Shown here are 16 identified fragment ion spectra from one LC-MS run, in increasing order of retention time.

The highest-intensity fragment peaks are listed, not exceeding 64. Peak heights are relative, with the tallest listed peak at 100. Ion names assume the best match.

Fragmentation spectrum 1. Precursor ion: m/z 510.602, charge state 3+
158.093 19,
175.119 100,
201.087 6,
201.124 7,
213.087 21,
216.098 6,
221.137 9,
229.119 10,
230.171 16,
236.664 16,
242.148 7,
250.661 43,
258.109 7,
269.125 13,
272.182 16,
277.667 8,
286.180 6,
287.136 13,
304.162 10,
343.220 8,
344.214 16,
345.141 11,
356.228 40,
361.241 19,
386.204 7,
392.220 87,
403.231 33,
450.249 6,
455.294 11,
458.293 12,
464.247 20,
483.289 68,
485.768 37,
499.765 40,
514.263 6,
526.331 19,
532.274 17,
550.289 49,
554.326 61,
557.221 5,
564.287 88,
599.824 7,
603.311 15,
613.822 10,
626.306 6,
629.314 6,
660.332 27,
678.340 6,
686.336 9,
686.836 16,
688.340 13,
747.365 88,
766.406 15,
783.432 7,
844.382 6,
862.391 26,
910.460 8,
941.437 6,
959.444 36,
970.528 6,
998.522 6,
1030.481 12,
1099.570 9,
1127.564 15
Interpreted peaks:
y1-NH3+	158.093
y1+	175.119
int. AE	201.087
int. EV-CO	201.124
int. PD	213.087
int. SGA	216.098
int. EV	229.119
whole tag	230.171
b2-NH3++	242.148
b2++	250.661
int. GAE	258.109
b3-NH3++	277.667
b3++	286.180
y2-NH3+	287.136
y2+	304.162
b1+	344.214
int. SGAE	345.141
y3-NH3+	386.204
b5++	392.220
y3+	403.231
b7++	464.247
b2-NH3+	483.289
b8++	499.765
y4-H2O+	514.263
y4+	532.274
b3-NH3+	554.326
int. PDSGAE	557.221
b9++	564.287
y5+	603.311
b10++	613.822
y6+	660.332
b11++	678.340
y7+	747.365
b5-NH3+	766.406
b5+	783.432
y8-H2O+	844.382
y8+	862.391
b7-NH3+	910.460
y9-H2O+	941.437
y9+	959.444
a8+	970.528
b8+	998.522
y10+	1030.481
a9+	1099.570
b9+	1127.564
Possible sequences:
1. [TMT6plex]-NRAPDSGAEVER	99%
Neutral mass: 1528.784 Da

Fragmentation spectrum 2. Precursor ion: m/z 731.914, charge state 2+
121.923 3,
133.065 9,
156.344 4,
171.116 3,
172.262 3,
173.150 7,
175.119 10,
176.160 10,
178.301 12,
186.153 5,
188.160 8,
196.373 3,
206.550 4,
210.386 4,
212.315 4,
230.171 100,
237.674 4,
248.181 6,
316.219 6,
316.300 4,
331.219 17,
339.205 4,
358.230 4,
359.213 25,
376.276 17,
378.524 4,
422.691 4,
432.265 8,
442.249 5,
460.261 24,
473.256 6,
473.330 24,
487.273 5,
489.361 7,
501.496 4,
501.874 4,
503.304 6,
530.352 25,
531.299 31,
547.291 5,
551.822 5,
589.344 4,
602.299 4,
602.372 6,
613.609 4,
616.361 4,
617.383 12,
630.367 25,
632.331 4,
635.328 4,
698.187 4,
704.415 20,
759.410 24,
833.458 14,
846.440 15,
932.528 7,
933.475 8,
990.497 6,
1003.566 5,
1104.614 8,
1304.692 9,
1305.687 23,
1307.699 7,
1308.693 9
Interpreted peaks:
whole tag	230.171
a1+	331.219
b1+	359.213
y1+	376.276
a2+	432.265
b2-H2O+	442.249
b2+	460.261
y2+	473.330
a3+	503.304
y3+	530.352
b3+	531.299
a4+	602.372
y4+	617.383
b4+	630.367
y5+	704.415
b5+	759.410
y6+	833.458
b6+	846.440
y7+	932.528
b7+	933.475
b8+	990.497
y8+	1003.566
y9+	1104.614
Possible sequences:
1. [TMT6plex]-ETAVESSGPK[TMT6plex]	99%
Neutral mass: 1461.813 Da

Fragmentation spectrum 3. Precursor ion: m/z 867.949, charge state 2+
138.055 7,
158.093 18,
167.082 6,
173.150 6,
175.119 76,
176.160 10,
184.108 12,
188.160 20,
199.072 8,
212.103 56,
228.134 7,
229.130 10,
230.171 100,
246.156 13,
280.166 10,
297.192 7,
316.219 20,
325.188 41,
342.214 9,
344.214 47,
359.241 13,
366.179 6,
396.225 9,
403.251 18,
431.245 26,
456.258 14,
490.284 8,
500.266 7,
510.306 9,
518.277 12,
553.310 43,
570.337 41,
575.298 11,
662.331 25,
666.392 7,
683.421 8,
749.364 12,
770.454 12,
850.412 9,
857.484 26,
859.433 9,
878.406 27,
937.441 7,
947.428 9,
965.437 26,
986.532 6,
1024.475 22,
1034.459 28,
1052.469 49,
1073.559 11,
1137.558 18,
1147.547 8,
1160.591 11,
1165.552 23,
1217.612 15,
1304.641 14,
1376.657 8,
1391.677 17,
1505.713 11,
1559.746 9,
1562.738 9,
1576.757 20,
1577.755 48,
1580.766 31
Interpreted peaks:
y1-NH3+	158.093
y1+	175.119
int. PN-CO	184.108
int. PN	212.103
int. NL	228.134
y2-NH3+	229.130
whole tag	230.171
y2+	246.156
a1+	316.219
int. LPN	325.188
y3-NH3+	342.214
b1+	344.214
y3+	359.241
int. PNLA	396.225
a2+	403.251
b2+	431.245
y4-NH3+	456.258
a3+	490.284
b3-H2O+	500.266
b3+	518.277
y5-NH3+	553.310
y5+	570.337
b4+	575.298
b5+	662.331
y6-NH3+	666.392
y6+	683.421
b6+	749.364
y7+	770.454
a7+	850.412
y8+	857.484
parent-NH3++	859.433
b7+	878.406
a8+	937.441
b8-H2O+	947.428
b8+	965.437
y9+	986.532
a9+	1024.475
b9-H2O+	1034.459
b9+	1052.469
y10+	1073.559
a10+	1137.558
b10-H2O+	1147.547
y11+	1160.591
b10+	1165.552
y12+	1217.612
y13+	1304.641
b12+	1376.657
y14+	1391.677
Possible sequences:
1. [TMT6plex]-NSSGSSESSLPNLAR	99%
Neutral mass: 1733.883 Da

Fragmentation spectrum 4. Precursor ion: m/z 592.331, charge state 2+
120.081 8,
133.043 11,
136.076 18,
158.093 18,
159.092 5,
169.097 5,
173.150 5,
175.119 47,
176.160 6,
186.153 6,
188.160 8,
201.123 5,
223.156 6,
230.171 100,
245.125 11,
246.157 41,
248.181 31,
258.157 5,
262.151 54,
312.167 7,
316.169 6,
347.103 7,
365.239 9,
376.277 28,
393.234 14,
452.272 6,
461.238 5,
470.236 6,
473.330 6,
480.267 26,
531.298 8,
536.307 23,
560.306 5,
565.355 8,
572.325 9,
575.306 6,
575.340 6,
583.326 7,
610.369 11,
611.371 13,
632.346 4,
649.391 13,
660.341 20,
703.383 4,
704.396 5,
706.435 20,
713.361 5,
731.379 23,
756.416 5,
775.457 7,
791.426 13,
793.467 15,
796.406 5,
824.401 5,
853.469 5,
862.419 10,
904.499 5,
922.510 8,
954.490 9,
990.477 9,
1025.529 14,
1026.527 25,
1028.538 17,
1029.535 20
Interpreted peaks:
immonium Y	136.076
y1-NH3+	158.093
y1+	175.119
whole tag	230.171
y2-NH3+	245.125
y2+	262.151
a1+	365.239
b1+	393.234
a2+	452.272
b2+	480.267
a3+	565.355
b3-H2O+	575.340
parent-H2O++	583.326
y6+	704.396
b4+	706.435
b5-H2O+	775.457
y7+	791.426
b5+	793.467
b6-H2O+	904.499
b6+	922.510
Possible sequences:
1. [TMT6plex]-YSILSESR	99%
Neutral mass: 1182.647 Da

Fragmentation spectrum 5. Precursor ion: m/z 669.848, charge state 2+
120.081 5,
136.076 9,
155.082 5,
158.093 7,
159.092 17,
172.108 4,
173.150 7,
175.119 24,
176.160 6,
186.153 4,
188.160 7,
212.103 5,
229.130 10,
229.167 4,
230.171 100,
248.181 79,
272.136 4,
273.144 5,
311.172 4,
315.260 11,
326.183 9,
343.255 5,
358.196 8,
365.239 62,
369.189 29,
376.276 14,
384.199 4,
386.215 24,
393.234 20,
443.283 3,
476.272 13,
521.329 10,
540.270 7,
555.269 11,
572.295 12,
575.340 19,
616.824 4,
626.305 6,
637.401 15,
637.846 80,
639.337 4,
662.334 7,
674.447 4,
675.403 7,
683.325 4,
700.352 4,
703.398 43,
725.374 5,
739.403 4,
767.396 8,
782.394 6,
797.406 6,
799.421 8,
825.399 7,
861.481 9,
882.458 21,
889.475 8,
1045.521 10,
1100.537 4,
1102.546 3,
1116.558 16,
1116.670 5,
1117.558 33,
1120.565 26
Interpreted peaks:
immonium Y	136.076
y1-NH3+	158.093
immonium W	159.092
y1+	175.119
int. PGG	212.103
whole tag	230.171
y3-NH3+	272.136
a1+	365.239
y4-NH3+	369.189
y4+	386.215
b1+	393.234
b2-CH4SO+	476.272
b2+	540.270
y5-NH3+	555.269
y5+	572.295
b3-CH4SO+	575.340
parent-CH4SO++	637.846
b3+	639.337
y6-NH3+	683.325
y6+	700.352
b4-CH4SO+	703.398
a4+	739.403
b4+	767.396
y7-NH3+	782.394
y7+	799.421
y8-CH4SO+	882.458
b5-CH4SO+	889.475
Possible sequences:
1. [TMT6plex]-YM[Oxidation]VQWPGGR	99%
Neutral mass: 1337.681 Da

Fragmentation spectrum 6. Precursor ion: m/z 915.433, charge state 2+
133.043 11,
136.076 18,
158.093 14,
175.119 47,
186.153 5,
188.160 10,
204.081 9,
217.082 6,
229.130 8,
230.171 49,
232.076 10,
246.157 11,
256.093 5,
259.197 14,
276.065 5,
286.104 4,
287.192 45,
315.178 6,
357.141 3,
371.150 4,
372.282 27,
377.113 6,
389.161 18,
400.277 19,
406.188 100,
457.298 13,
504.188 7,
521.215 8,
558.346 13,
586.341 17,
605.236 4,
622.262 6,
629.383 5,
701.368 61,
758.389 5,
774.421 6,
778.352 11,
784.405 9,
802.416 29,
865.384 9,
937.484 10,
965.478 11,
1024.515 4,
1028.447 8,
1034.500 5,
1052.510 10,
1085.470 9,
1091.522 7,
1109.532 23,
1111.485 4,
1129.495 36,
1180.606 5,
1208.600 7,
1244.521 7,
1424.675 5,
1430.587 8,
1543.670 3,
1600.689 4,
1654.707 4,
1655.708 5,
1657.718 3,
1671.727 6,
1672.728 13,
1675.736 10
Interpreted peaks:
immonium C(cam)	133.043
immonium Y	136.076
y1-NH3+	158.093
y1+	175.119
int. C[Carbamidomethyl]A-CO	204.081
int. DT	217.082
y2-NH3+	229.130
whole tag	230.171
int. C[Carbamidomethyl]A	232.076
y2+	246.157
a1+	259.197
int. DC[Carbamidomethyl]	276.065
b1+	287.192
a2+	372.282
int. TDC[Carbamidomethyl]	377.113
y3-NH3+	389.161
b2+	400.277
y3+	406.188
b3+	457.298
y4-NH3+	504.188
y4+	521.215
a4+	558.346
b4+	586.341
y5-NH3+	605.236
y5+	622.262
b5+	701.368
a6+	774.421
y7+	778.352
b6-H2O+	784.405
b6+	802.416
y8+	865.384
a7+	937.484
b7+	965.478
a8+	1024.515
y9+	1028.447
b8-H2O+	1034.500
b8+	1052.510
b9-H2O+	1091.522
b9+	1109.532
y10-H2O+	1111.485
y10+	1129.495
a10+	1180.606
b10+	1208.600
y11+	1244.521
b12+	1424.675
y13+	1430.587
y14+	1543.670
Possible sequences:
1. [TMT6plex]-GLGEDTYSGVTDC[Carbamidomethyl]AR	99%
Neutral mass: 1828.851 Da

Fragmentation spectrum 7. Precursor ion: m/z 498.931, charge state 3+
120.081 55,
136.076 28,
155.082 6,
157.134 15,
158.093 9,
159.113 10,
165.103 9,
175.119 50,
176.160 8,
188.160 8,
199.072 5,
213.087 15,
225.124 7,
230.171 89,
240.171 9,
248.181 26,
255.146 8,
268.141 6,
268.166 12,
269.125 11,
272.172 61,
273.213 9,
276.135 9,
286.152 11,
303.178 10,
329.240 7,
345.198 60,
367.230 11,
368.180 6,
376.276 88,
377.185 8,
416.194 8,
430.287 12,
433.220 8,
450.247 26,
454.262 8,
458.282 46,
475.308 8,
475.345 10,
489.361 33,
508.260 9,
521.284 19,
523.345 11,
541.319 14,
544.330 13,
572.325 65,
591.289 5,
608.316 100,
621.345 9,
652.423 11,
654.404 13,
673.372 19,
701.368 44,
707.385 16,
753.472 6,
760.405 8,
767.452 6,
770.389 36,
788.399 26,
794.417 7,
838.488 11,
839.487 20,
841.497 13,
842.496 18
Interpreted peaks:
immonium F	120.081
y1-NH3+	158.093
y1+	175.119
whole tag	230.171
int. FQ	276.135
y2-NH3+	286.152
y2+	303.178
b1+	345.198
a2+	430.287
y3-NH3+	433.220
y3+	450.247
b2+	458.282
y4+	521.284
a3+	544.330
b3+	572.325
y5-NH3+	591.289
y5+	608.316
a4+	673.372
b4+	701.368
y6+	707.385
a5+	760.405
b5-H2O+	770.389
b5+	788.399
y7+	794.417
Possible sequences:
1. [TMT6plex]-DLNESVSAFQR	99%
Neutral mass: 1493.771 Da

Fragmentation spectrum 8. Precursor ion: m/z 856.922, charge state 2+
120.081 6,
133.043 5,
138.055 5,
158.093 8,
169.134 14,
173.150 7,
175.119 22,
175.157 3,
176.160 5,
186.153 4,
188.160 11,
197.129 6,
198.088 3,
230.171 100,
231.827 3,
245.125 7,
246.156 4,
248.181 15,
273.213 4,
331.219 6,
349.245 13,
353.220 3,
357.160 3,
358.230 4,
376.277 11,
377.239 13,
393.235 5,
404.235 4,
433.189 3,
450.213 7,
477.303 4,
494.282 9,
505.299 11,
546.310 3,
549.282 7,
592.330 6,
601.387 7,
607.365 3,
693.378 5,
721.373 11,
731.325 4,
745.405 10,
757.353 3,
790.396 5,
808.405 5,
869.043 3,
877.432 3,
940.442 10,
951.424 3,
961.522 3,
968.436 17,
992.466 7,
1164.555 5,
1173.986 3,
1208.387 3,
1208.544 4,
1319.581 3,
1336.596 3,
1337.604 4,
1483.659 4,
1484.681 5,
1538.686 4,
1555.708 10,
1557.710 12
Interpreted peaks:
immonium F	120.081
immonium C(cam)	133.043
y1-NH3+	158.093
y1+	175.119
whole tag	230.171
y2-NH3+	245.125
a1+	349.245
int. PVVG	353.220
int. C[Carbamidomethyl]PV	357.160
b1+	377.239
y4-NH3+	433.189
y4+	450.213
a2+	477.303
b2+	505.299
y5+	549.282
b3+	592.330
a4+	693.378
b4+	721.373
y7+	745.405
b5-H2O+	790.396
b5+	808.405
a6+	940.442
b6+	968.436
y9+	992.466
b8+	1164.555
y11+	1208.544
y12-NH3+	1319.581
y12+	1336.596
y12+ M+1	1337.604
Possible sequences:
1. [TMT6plex]-FQSESC[Carbamidomethyl]PVVGMSR	99%
Neutral mass: 1711.829 Da

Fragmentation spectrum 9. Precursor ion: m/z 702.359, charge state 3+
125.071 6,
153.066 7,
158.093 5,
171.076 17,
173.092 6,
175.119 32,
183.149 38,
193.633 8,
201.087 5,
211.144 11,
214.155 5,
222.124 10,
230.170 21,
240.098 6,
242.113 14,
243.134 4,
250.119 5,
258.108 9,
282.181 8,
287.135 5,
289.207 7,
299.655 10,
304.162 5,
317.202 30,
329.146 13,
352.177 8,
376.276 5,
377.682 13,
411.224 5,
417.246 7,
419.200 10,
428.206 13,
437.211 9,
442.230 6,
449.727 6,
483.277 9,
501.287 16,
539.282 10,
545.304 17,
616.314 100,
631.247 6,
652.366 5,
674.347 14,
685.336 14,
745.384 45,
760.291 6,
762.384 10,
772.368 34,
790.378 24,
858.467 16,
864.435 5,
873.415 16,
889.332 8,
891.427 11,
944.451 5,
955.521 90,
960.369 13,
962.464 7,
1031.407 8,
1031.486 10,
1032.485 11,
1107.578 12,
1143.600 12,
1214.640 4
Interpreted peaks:
y1-NH3+	158.093
int. TA	173.092
y1+	175.119
int. PI-CO	183.149
int. AE	201.087
int. PI	211.144
whole tag	230.170
int. EQ-H2O	240.098
int. IE	243.134
int. EQ	258.108
int. PIA	282.181
y2-NH3+	287.135
a1+	289.207
y2+	304.162
b1+	317.202
int. AEQ	329.146
int. PIAE	411.224
y3+	417.246
int. IAEQ	442.230
b3-H2O+	483.277
b3+	501.287
int. PIAEQ	539.282
y4+	545.304
b4+	616.314
int. PIAEQI	652.366
y5+	674.347
b5-H2O+	685.336
y6+	745.384
a6+	762.384
b6-H2O+	772.368
b6+	790.378
y7+	858.467
b7-H2O+	873.415
b7+	891.427
b8-H2O+	944.451
y8+	955.521
b8+	962.464
b9-H2O+	1031.486
b9-H2O+ M+1	1032.485
y10+	1143.600
y11+	1214.640
Possible sequences:
1. [TMT6plex]-SPSDSSTASTPIAEQIER	99%
Neutral mass: 2104.055 Da

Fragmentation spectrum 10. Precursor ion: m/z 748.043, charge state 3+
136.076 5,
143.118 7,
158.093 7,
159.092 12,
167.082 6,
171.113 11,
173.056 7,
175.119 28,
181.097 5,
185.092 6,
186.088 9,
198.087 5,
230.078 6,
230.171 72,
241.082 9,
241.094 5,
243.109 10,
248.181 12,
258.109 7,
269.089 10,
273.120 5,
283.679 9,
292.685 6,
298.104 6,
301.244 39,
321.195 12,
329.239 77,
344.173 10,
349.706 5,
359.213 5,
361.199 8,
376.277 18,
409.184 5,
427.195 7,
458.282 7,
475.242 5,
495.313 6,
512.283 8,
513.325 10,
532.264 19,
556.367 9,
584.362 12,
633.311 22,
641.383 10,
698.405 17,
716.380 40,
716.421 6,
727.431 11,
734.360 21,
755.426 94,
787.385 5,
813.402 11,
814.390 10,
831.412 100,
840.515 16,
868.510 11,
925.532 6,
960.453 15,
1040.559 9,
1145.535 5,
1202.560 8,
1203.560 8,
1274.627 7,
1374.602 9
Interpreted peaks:
int. GI-CO	143.118
y1-NH3+	158.093
immonium W	159.092
int. PS-H2O	167.082
int. GI	171.113
int. GD	173.056
y1+	175.119
int. PS	185.092
int. GQ	186.088
int. GDG	230.078
whole tag	230.171
int. GGQ	243.109
int. QE	258.109
int. TGN	273.120
a1+	301.244
b1+	329.239
y2-NH3+	344.173
y2+	361.199
int. PSAGGG	427.195
y3+	475.242
b3-H2O+	495.313
b3+	513.325
y4+	532.264
a4+	556.367
b4+	584.362
y5+	633.311
b5+	641.383
b6+	698.405
a7+	727.431
y6+	734.360
b7+	755.426
y7-H2O+	813.402
y7-NH3+	814.390
y7+	831.412
a8+	840.515
b8+	868.510
b9+	925.532
y8+	960.453
b10+	1040.559
y10+	1145.535
y11+	1202.560
y11+ M+1	1203.560
y13+	1374.602
Possible sequences:
1. [TMT6plex]-VPSAGGGIGDGGQEPTTGNWR	99%
Neutral mass: 2241.107 Da

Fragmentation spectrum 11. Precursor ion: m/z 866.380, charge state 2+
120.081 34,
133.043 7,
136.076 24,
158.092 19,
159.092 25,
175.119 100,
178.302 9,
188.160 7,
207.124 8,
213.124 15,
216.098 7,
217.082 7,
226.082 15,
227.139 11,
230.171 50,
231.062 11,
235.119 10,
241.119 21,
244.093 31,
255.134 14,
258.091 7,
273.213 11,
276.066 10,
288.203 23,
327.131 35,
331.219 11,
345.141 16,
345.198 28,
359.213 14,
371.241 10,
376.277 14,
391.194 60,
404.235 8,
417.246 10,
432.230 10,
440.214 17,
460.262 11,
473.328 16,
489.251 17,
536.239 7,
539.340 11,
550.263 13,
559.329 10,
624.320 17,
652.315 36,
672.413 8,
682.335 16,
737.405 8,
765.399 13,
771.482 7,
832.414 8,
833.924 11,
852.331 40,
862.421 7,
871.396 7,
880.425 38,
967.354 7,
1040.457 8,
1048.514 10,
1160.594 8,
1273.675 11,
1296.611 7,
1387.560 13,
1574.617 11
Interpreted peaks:
immonium C(cam)	133.043
immonium Y	136.076
y1-NH3+	158.092
immonium W	159.092
y1+	175.119
int. SE	217.082
whole tag	230.171
int. DC[Carbamidomethyl]	276.066
b1+	345.198
y3+	391.194
a2+	404.235
b2+	432.230
b3+	489.251
a4+	624.320
b4+	652.315
a5+	737.405
b5+	765.399
y6+	852.331
b6-H2O+	862.421
b6+	880.425
y7+	967.354
b7+	1040.457
y11+	1387.560
Possible sequences:
1. [TMT6plex]-DSGYIDC[Carbamidomethyl]WDSER	99%
Neutral mass: 1730.745 Da

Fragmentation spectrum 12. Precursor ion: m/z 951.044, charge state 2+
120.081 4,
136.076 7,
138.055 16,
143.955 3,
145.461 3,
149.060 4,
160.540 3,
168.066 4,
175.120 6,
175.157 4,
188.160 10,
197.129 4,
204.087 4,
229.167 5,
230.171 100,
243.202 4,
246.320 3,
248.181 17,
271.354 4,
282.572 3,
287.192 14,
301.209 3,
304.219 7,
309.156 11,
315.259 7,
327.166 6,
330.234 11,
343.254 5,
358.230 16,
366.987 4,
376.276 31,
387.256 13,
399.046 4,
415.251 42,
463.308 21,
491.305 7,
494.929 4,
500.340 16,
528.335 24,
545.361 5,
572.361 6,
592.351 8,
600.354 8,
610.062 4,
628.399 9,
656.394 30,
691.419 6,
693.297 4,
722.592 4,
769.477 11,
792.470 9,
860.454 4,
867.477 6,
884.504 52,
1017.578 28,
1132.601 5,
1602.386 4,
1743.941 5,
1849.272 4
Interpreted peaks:
whole tag	230.171
b1+	287.192
int. PQT-H2O	309.156
int. PQT	327.166
y1+	376.276
a2+	387.256
b2+	415.251
y2+	463.308
a3+	500.340
b3+	528.335
y3+	592.351
a4+	628.399
b4+	656.394
y4+	691.419
b5+	769.477
y5+	792.470
b6-NH3+	867.477
b6+	884.504
y7+	1017.578
y8+	1132.601
Possible sequences:
1. [TMT6plex]-GQIQLDPQTVESK[TMT6plex]	99%
Neutral mass: 1900.073 Da

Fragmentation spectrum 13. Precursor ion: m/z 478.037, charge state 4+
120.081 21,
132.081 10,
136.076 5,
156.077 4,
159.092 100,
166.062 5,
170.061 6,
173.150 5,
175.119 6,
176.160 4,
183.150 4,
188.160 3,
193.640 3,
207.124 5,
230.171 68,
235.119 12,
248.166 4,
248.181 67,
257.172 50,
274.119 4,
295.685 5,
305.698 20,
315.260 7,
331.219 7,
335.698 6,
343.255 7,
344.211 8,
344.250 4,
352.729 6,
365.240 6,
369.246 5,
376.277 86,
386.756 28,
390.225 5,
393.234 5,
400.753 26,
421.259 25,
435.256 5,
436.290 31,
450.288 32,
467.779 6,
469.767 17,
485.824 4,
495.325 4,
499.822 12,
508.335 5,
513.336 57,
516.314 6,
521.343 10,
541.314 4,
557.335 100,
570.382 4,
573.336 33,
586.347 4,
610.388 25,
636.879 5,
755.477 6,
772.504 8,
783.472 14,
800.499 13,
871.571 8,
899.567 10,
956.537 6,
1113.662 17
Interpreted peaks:
immonium F	120.081
immonium W	159.092
b1++	193.640
int. PH-CO	207.124
whole tag	230.171
int. PH	235.119
y2++	257.172
b3++	295.685
y3++	305.698
b4-NH3++	335.698
b4++	344.211
y1+	376.277
y4-NH3++	390.225
b5++	400.753
b6++	450.288
y2-H2O+	495.325
b7++	499.822
y2+	513.336
b2-NH3+	516.314
b8++	557.335
b3-NH3+	573.336
y3+	610.388
a5+	772.504
b5-NH3+	783.472
b5+	800.499
a6+	871.571
b6+	899.567
b8+	1113.662
Possible sequences:
1. [TMT6plex]-RFGPLVVDWPHK[TMT6plex]	99%
Neutral mass: 1908.119 Da

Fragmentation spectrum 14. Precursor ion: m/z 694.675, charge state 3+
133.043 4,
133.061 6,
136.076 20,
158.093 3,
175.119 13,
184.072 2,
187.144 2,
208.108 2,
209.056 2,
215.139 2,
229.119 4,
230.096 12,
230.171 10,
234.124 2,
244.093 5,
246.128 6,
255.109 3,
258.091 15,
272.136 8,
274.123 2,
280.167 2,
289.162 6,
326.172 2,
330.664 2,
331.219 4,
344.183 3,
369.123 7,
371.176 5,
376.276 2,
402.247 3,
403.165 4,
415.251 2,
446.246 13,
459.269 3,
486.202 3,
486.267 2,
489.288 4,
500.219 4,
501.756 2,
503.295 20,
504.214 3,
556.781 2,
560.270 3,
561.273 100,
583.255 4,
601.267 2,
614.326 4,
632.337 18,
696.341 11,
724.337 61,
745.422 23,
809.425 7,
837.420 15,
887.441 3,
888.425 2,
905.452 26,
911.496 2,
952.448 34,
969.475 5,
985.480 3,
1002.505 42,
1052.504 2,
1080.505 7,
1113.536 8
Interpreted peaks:
immonium C(cam)	133.043
immonium Y	136.076
y1-NH3+	158.093
y1+	175.119
int. TI-CO	187.144
int. TI	215.139
int. LD	229.119
int. PC[Carbamidomethyl]-CO	230.096
whole tag	230.171
int. DQ	244.093
int. C[Carbamidomethyl]L-CO	246.128
int. PC[Carbamidomethyl]	258.091
y2-NH3+	272.136
int. C[Carbamidomethyl]L	274.123
y2+	289.162
int. LET-H2O	326.172
b1+	331.219
int. LET	344.183
int. PC[Carbamidomethyl]L	371.176
y3+	402.247
int. C[Carbamidomethyl]LE	403.165
b2+	446.246
y4-NH3+	486.267
int. PC[Carbamidomethyl]LE	500.219
y8++	501.756
y4+	503.295
int. C[Carbamidomethyl]LET	504.214
y9-H2O++	556.781
b3+	561.273
int. PC[Carbamidomethyl]LET	601.267
y5-H2O+	614.326
y5+	632.337
a4+	696.341
b4+	724.337
y6+	745.422
a5+	809.425
b5+	837.420
y7-H2O+	887.441
y7-NH3+	888.425
y7+	905.452
b6+	952.448
y8-NH3+	985.480
y8+	1002.505
b7+	1080.505
y9-NH3+	1113.536
Possible sequences:
1. [TMT6plex]-TDDYLDQPC[Carbamidomethyl]LETINR	99%
Neutral mass: 2081.003 Da

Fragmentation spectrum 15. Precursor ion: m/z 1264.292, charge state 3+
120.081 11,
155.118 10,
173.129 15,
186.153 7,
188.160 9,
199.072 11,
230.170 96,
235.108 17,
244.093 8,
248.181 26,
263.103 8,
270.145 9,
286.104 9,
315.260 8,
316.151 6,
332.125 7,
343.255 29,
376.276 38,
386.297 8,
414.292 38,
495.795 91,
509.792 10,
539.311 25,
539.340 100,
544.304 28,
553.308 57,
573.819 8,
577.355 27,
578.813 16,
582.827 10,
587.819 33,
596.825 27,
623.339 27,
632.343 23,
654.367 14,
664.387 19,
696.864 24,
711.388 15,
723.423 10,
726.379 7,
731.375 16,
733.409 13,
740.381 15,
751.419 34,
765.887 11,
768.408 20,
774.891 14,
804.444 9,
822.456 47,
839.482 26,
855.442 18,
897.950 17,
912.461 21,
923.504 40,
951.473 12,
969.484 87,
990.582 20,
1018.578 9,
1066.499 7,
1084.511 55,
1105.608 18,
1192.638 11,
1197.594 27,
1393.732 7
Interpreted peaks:
immonium F	120.081
whole tag	230.170
a1+	315.260
int. SLD	316.151
b1+	343.255
y1+	376.276
a2+	386.297
b2+	414.292
y2+	539.340
b3+	577.355
y3+	654.367
b4+	664.387
y4+	711.388
a5+	723.423
b5-H2O+	733.409
b5+	751.419
y5+	768.408
b6-H2O+	804.444
b6+	822.456
y6+	855.442
y7+	912.461
b7-H2O+	951.473
b7+	969.484
b8-CH4SO+	1018.578
y9-NH3+	1066.499
b9-CH4SO+	1105.608
b10-CH4SO+	1192.638
Possible sequences:
1. [TMT6plex]-LAYSSAM[Oxidation]LSSAESSLDFSQSSSLLNGGSGGDYK[TMT6plex]	90%
Neutral mass: 3789.854 Da

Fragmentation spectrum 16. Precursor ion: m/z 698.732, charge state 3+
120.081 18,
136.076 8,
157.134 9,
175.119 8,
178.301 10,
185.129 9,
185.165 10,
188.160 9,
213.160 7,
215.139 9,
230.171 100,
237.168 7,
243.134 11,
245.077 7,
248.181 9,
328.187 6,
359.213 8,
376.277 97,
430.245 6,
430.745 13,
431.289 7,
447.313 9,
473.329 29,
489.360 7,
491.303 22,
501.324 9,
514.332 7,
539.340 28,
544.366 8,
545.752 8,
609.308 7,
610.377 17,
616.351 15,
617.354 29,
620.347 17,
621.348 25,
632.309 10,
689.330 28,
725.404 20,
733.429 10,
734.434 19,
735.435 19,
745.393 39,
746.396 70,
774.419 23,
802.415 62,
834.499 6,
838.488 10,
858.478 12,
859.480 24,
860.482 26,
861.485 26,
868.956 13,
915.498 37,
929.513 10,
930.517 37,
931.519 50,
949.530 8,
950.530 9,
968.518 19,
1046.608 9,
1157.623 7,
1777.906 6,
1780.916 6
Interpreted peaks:
immonium Y	136.076
whole tag	230.171
int. VLD	328.187
b1+	359.213
y1+	376.277
y2+	539.340
y3+	610.377
b4+	632.309
b5+	689.330
y4+	725.404
a6+	774.419
b6+	802.415
y5+	838.488
y14-H2O++	859.480
b7+	915.498
b9+	1157.623
Possible sequences:
1. [TMT6plex]-ETGDGIILEVLDAYK[TMT6plex]	99%
Neutral mass: 2093.174 Da

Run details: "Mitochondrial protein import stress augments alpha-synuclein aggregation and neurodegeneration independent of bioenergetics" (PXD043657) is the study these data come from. The material is from Mus musculus. Sample details: material: spinal cord, Triton X-100 insoluble fraction; extract: 0.5% Triton X-100 insoluble fraction. Peptides were produced with trypsin as the protease. Note that the instrument was Orbitrap Fusion Lumos.